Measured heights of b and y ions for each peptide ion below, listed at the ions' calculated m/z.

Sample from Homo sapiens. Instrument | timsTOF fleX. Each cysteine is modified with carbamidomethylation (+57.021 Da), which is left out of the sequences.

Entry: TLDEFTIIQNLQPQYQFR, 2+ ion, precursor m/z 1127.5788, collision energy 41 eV
450.246:66% "y(3)"
613.309:74% "y(4)"
707.325:63% "b(6)"
741.368:54% "y(5)"
820.409:59% "b(7)"
838.421:100% "y(6)"
933.493:28% "b(8)"
966.479:63% "y(7)"
1061.551:50% "b(9)"
1079.563:28% "y(8)"
1175.594:25% "b(10)"
1193.606:12% "y(9)"
1288.678:32% "b(11)"
1321.665:12% "y(10)"
1416.737:13% "b(12)"
1434.749:12% "y(11)"
1648.881:53% "y(13)"

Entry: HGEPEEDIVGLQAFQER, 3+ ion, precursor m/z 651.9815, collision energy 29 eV
389.696:87% "y(6)^2"
432.220:21% "y(3)"
454.193:39% "b(8)^2"
503.727:88% "b(9)^2"
532.238:87% "b(10)^2"
579.289:67% "y(4)"
580.825:67% "y(10)^2"
588.780:63% "b(11)^2"
650.326:54% "y(5)"
652.810:64% "b(12)^2"
679.268:100% "b(6)"
778.384:58% "y(6)"
794.295:59% "b(7)"
815.907:78% "y(14)^2"
891.468:44% "y(7)"
907.379:58% "b(8)"
948.490:59% "y(8)"
1006.448:11% "b(9)"
1047.558:39% "y(9)"
1063.469:24% "b(10)"
1176.553:33% "b(11)"

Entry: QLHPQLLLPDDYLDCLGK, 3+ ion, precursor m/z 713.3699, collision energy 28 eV
302.664:23% "b(5)^2"
379.209:23% "b(3)"
415.748:41% "b(7)^2"
472.290:47% "b(8)^2"
477.249:23% "y(4)"
520.816:72% "b(9)^2"
578.330:28% "b(10)^2"
592.276:29% "y(5)"
598.269:100% "y(10)^2"
604.320:25% "b(5)"
635.843:40% "b(11)^2"
654.811:23% "y(11)^2"
705.360:23% "y(6)"
717.404:50% "b(6)"
773.917:35% "b(13)^2"
830.488:30% "b(7)"
868.423:36% "y(7)"
943.572:57% "b(8)"
983.450:22% "y(8)"
996.498:27% "b(17)^2"
1098.477:22% "y(9)"
1195.530:18% "y(10)"
1308.614:25% "y(11)"

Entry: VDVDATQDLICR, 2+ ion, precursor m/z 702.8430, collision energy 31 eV
335.150:91% "y(2)"
429.198:91% "b(4)"
448.234:67% "y(3)"
500.235:27% "b(5)"
561.318:41% "y(4)"
676.345:64% "y(5)"
729.341:45% "b(7)"
804.403:100% "y(6)"
844.368:44% "b(8)"
905.451:86% "y(7)"
976.488:65% "y(8)"
1091.515:56% "y(9)"
1190.583:49% "y(10)"

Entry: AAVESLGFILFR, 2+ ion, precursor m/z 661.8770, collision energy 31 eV
322.187:27% "y(2)"
371.193:41% "b(4)"
435.271:46% "y(3)"
458.225:16% "b(5)"
548.355:55% "y(4)"
571.309:33% "b(6)"
628.330:33% "b(7)"
695.424:56% "y(5)"
752.445:100% "y(6)"
775.398:32% "b(8)"
865.529:39% "y(7)"
888.483:13% "b(9)"
952.561:48% "y(8)"
1001.567:33% "b(10)"
1081.604:47% "y(9)"
1148.635:19% "b(11)"
1180.672:21% "y(10)"

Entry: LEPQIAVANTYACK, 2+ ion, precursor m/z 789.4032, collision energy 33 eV
243.134:44% "b(2)"
378.181:34% "y(3)"
468.245:51% "b(4)"
581.329:7% "b(5)"
642.292:23% "y(5)"
652.366:33% "b(6)"
751.435:37% "b(7)"
756.334:23% "y(6)"
822.472:39% "b(8)"
827.372:70% "y(7)"
926.440:52% "y(8)"
936.515:16% "b(9)"
997.477:100% "y(9)"
1037.563:39% "b(10)"
1110.561:37% "y(10)"
1335.673:16% "y(12)"

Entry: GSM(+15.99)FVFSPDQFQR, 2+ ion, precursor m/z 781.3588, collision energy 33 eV
292.096:54% "b(3)"
439.165:54% "b(4)"
538.233:92% "b(5)"
578.305:37% "y(4)"
685.301:69% "b(6)"
772.333:63% "b(7)"
790.384:40% "y(6)"
877.416:85% "y(7)"
1024.485:100% "y(8)"
1123.553:54% "y(9)"
1270.621:45% "y(10)"

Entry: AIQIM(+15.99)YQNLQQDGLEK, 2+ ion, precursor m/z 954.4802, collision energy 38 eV
313.187:69% "b(3)"
426.271:98% "b(4)"
446.261:61% "y(4)"
561.288:91% "y(5)"
573.307:67% "b(5)"
689.346:58% "y(6)"
736.370:42% "b(6)"
817.405:64% "y(7)"
864.428:41% "b(7)"
930.489:31% "y(8)"
978.471:73% "b(8)"
1044.532:78% "y(9)"
1091.555:34% "b(9)"
1172.591:100% "y(10)"
1335.654:30% "y(11)"
1347.673:52% "b(11)"
1482.689:45% "y(12)"
1595.773:42% "y(13)"

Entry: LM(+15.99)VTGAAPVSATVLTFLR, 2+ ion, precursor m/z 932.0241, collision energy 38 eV
261.127:41% "b(2)"
360.195:18% "b(3)"
435.271:27% "y(3)"
461.243:50% "b(4)"
518.264:54% "b(5)"
536.319:65% "y(4)"
589.301:37% "b(6)"
649.403:78% "y(5)"
660.339:100% "b(7)"
748.472:39% "y(6)"
757.391:17% "b(8)"
849.519:20% "y(7)"
856.460:32% "b(9)"
920.556:22% "y(8)"
943.492:33% "b(10)"
1007.588:24% "y(9)"
1115.577:79% "b(12)"
1203.710:38% "y(11)"
1274.747:8% "y(12)"
1402.805:13% "y(14)"
1503.853:7% "y(15)"
1688.929:7% "b(17)"

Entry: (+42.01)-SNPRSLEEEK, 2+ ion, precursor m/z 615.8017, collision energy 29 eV
276.155:51% "y(2)"
405.198:53% "y(3)"
534.241:46% "y(4)"
697.363:43% "b(6)"
826.405:43% "b(7)"
955.448:100% "b(8)"
1084.491:35% "b(9)"